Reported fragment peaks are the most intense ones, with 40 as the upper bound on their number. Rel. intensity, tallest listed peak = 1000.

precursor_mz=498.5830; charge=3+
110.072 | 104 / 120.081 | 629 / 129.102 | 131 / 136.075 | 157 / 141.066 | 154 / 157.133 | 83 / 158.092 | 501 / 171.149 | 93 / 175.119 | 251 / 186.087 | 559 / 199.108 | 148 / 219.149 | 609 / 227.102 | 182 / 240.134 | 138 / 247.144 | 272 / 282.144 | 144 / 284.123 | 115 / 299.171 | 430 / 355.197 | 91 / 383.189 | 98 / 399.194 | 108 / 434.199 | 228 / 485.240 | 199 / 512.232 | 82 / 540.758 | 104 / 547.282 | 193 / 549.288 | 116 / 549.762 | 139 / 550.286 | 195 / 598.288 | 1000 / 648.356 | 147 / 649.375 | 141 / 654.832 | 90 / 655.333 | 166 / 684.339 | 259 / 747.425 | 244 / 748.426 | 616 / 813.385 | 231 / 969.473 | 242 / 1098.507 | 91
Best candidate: NALPEGVEHLSGDR (high)
Modified residues: none | Theoretical neutral mass: 1492.7270 Da | Error: +0.1 ppm | Cleavages seen: 9 of 13 | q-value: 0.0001 | Neutral mass: 1492.727 Da | Order taken from the database: N1-A2, G6-V7, S11-D13
Annotated peaks: 110.072: imm H; 158.092: a(2); 175.119: y(1); 186.087: b(2); 199.108: PE-CO internal; 227.102: PE internal; 282.144: b(3)-NH3; 284.123: PEG internal; 299.171: b(3); 383.189: PEGV internal; 399.194: y(11)+++; 434.199: y(4); 485.240: y(9)++; 512.232: PEGVE internal; 540.758: y(10)-H2O++; 547.282: y(5); 549.762: y(10)++; 598.288: y(11)++; 654.832: y(12)++; 684.339: y(6); 813.385: y(7); 969.473: y(9); 1098.507: y(10)

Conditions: Sample conditions: organism: Synechococcus; treatment: cyanophage infection. Cleavage enzyme: trypsin. Spectra from Q Exactive, fragmentation method HCD.